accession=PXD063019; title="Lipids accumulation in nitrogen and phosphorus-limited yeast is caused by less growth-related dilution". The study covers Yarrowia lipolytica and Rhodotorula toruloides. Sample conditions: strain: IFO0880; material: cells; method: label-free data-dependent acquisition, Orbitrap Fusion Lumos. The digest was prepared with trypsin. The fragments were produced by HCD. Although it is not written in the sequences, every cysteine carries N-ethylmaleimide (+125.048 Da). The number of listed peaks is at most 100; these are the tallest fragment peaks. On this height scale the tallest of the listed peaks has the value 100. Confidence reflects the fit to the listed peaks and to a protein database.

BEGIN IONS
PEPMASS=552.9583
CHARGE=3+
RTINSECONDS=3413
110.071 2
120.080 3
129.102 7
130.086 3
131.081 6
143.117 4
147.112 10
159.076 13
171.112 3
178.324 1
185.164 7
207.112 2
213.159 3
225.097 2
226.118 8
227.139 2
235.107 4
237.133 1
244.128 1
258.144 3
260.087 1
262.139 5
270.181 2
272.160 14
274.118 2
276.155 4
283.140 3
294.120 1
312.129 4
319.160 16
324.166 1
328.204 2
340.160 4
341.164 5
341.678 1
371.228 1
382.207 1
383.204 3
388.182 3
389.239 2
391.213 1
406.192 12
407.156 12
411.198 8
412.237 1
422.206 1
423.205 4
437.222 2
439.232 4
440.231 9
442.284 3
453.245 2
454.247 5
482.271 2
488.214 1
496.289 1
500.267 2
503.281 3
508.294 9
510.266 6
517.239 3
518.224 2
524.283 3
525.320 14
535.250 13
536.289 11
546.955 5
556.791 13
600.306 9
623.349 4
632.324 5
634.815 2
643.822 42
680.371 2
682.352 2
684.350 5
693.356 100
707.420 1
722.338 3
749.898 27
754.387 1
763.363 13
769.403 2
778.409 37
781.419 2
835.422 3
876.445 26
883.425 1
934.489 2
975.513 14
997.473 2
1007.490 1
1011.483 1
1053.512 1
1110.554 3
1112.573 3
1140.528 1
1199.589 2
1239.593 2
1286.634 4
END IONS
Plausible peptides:
1. TGIVSSHVLMENLEK: 99%
PTMs: none
Molecular formula: C71H121N19O24S
Theoretical neutral mass: 1655.8553 Da
Precursor mass error: -1.3 ppm
Intensity explained: 66%
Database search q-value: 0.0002
Protein: L-2-hydroxyglutarate dehydrogenase, mitochondrial (FGENESH: predicted gene_12.165, A0A0K3CKF0)
Position in protein: 166-180
Measured neutral mass: 1655.853 Da
Residues the ladder does not order: none
Fragment assignments: y12++ = 693.356; y11++ = 643.822; y14++ = 778.409; y13++ = 749.898; y7+ = 876.445; y8+ = 975.513; b3+ = 272.160; y9++ = 556.791; y6+ = 763.363; b2+ = 159.076; y1+ = 147.112; y10++ = 600.306; internal VSSH = 411.198; internal IV-CO = 185.164; y1-H2O+ = 129.102; a2+ = 131.081; y5+ = 632.324; parent-H2O+++ = 546.955; y12-H2O++ = 684.350; internal SSH = 312.129; y11+ = 1286.634; y2+ = 276.155; internal GI-CO = 143.117; internal IV = 213.159; y4+ = 503.281; y1-NH3+ = 130.086; y9+ = 1112.573; internal GI = 171.112; y2-H2O+ = 258.144; y13+++ = 500.267; b7+ = 682.352; b12++ = 634.815; imm. H = 110.071; internal GIV = 270.181; internal SH = 225.097; b8+ = 781.419; y3+ = 389.239; y14-H2O++ = 769.403; b4+ = 371.228; b7++ = 341.678; internal SHV = 324.166; internal SSH-H2O = 294.120; b8++ = 391.213; internal HV = 237.133; b8-H2O++ = 382.207; internal LMEN = 488.214